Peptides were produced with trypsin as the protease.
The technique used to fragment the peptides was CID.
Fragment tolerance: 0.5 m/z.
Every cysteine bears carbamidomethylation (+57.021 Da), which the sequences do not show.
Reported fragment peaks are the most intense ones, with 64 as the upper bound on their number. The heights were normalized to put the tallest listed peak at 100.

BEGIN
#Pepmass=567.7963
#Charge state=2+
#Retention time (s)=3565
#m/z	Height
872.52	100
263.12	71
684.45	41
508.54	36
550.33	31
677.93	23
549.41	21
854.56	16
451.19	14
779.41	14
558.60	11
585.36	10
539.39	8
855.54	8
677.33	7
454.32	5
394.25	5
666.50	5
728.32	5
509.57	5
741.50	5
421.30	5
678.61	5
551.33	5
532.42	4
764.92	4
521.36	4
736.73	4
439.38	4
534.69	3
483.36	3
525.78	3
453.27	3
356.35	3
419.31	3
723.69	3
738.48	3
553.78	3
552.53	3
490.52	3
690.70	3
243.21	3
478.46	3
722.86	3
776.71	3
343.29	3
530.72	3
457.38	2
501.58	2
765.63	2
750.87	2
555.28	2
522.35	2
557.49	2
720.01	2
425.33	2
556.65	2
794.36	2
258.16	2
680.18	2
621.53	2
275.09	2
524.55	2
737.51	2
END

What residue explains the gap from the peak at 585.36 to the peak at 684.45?
It works out to 99.09, which fits valine (V) (residue mass 99.07).

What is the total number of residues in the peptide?
10 residues in total.

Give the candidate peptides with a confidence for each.
1) ELLTQVGMPF: high

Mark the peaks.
[(243.21, "b2"), (263.12, "y2"), (356.35, "b3"), (394.25, "y3"), (439.38, "b4-H2O"), (451.19, "y4"), (457.38, "b4"), (550.33, "y5"), (551.33, "y5 M+1"), (558.60, "precursor-H2O++"), (585.36, "b5"), (666.50, "b6-H2O"), (684.45, "b6"), (741.50, "b7"), (779.41, "y7"), (854.56, "b8-H2O"), (872.52, "b8")]

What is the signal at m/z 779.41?
The peak at m/z 779.41 is the ion y7, which here means the last 7 residues (TQVGMPF), charge 1+.

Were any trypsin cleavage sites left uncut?
No missed sites.